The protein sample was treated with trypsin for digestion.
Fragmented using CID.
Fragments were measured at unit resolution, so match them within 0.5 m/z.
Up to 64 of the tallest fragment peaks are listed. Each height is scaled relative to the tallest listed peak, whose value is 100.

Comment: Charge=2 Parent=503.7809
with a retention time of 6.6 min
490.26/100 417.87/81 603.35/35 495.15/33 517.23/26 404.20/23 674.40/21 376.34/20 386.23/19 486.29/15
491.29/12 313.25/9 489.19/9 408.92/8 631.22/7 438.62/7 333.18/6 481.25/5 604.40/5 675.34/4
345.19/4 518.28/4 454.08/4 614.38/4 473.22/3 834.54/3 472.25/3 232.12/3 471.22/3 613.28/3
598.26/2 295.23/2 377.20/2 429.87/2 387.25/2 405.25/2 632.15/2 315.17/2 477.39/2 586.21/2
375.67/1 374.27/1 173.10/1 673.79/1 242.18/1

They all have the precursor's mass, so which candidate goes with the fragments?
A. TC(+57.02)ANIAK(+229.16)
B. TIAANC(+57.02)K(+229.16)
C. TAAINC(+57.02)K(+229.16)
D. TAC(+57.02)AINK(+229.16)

It is D, TAC(+57.02)AINK(+229.16).

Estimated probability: 99%
Labelled peaks: 376.34 [y1] | 490.26 [y2] | 603.35 [y3] | 674.40 [y4] | 834.54 [y5] | 417.87 [y5 2+] | 173.10 [b2] | 333.18 [b3] | 404.20 [b4] | 517.23 [b5] | 631.22 [b6] | 472.25 [y2-H2O] | 473.22 [y2-NH3] | 386.23 [b4-H2O] | 613.28 [b6-H2O] | 614.38 [b6-NH3] | 489.19 [a5] | 495.15 [prec-H2O 2+] | 377.20 [y1 iso1] | 387.25 [b4-H2O iso1] | 405.25 [b4 iso1] | 491.29 [y2 iso1] | 518.28 [b5 iso1] | 604.40 [y3 iso1] | 632.15 [b6 iso1] | 675.34 [y4 iso1]